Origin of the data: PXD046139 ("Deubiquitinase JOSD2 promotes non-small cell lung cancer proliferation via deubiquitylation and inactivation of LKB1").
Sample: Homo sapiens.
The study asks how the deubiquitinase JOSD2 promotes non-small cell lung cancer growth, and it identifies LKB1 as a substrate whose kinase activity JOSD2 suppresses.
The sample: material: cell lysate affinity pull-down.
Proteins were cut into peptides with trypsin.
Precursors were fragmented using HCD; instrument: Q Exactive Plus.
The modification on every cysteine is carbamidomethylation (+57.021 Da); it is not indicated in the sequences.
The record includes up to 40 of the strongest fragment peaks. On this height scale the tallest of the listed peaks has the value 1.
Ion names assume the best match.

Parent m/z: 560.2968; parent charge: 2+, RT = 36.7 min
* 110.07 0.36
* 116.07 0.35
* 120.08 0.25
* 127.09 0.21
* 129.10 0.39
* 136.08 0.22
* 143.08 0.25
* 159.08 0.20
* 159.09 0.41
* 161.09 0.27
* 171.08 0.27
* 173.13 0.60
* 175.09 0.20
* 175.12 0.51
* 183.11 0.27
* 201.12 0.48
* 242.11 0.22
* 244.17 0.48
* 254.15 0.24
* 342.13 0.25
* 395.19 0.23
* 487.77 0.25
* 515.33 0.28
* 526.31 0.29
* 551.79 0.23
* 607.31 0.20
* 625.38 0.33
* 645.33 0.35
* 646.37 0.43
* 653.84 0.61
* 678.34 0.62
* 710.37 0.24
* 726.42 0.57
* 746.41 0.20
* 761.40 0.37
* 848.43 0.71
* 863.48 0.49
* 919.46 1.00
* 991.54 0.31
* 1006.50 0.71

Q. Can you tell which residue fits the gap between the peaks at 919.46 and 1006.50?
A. The gap is 87.04, which matches serine (S), residue mass 87.03.

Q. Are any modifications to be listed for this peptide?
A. No, there is none to report.

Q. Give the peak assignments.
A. [(159.08, "internal SA"), (173.13, "a2"), (175.12, "y1"), (183.11, "b2-H2O"), (201.12, "b2"), (244.17, "a3"), (254.15, "b3-H2O"), (515.33, "y4"), (646.37, "y5"), (761.40, "y6"), (848.43, "y7"), (919.46, "y8"), (1006.50, "y9")]

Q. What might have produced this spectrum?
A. LSASDMLQVR
P(correct): 99%
Competing matches: -

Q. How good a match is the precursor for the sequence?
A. Error in ppm: +3.3 (calculated m/z 560.2950).